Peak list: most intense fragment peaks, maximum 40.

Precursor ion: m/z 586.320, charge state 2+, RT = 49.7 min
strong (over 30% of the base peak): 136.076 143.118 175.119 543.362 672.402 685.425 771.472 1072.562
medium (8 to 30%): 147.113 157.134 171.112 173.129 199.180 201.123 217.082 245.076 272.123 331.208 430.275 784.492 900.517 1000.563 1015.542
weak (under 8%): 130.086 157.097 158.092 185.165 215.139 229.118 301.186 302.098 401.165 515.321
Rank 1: VGDEQ(+0.98)IAALVR
Assignment confidence: probable
Monoisotopic mass: 1170.6245 Da
Bonds covered: 5 of 10
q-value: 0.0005
Residues whose order the peaks leave open: Q5-V10
Assignments: b2 (157.097), y1-NH3 (158.092), y1 (175.119), b3 (272.123), int(GDE) (302.098), b4 (401.165), y7 (771.472), y8 (900.517), y9 (1015.542), y10 (1072.562)

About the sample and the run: Enzyme used for proteolysis: trypsin. Acquisition was done on Q Exactive.